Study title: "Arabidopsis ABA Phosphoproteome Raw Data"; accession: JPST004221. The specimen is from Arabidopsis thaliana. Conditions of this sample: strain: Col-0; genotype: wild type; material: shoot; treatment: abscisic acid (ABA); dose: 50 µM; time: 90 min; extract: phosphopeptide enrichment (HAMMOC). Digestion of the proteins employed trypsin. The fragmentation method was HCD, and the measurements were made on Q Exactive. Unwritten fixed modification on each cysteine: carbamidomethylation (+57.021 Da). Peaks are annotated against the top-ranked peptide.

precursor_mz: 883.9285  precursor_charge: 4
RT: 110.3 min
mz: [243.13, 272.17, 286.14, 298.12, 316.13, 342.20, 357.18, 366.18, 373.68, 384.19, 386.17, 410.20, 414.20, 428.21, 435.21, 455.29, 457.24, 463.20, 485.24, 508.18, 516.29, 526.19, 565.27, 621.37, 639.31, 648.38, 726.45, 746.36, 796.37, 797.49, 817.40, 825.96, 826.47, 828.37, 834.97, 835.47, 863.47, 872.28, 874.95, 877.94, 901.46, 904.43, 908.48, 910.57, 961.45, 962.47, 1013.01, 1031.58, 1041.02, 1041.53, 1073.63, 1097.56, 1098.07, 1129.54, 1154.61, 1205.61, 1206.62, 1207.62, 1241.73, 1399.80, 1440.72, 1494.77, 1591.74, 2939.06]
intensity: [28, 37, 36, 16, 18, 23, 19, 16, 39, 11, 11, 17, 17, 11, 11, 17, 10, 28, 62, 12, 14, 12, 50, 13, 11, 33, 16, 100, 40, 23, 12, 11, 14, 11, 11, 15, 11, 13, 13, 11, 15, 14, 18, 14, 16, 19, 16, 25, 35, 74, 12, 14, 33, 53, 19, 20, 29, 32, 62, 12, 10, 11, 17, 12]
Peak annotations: 272.17 (y2 +PR) | 746.36 (y6) | 373.68 (y6++) | 817.40 (y7 +A) | 904.43 (y8 +S) | 961.45 (y9 +G) | 1129.54 (y11 +PA) | 565.27 (y11++) | 1591.74 (y15) | 796.37 (y15++) | 286.14 (b3 +DAV) | 357.18 (b4 +A) | 414.20 (b5 +G) | 485.24 (b6 +A) | 908.48 (b10) | 648.38 (y6-H3PO4) | 863.47 (y9-H3PO4) | 516.29 (y11-H3PO4++) | 1206.62 (b14-H2O) | 457.24 (a6) | 298.12 (PSM-H2O internal) | 316.13 (PSM internal) | 384.19 (PAGSA internal) | 463.20 (PSMF internal) | 1207.62 (b14-H2O isotope)
Sequences that fit:
* DAVAGAPINVTGSASGSNSATIPSMFPAGSAPPLS[+79.9663]PR: 90%
Chemical formula: C148H239N42O54PS; Share of listed intensity explained: 50%; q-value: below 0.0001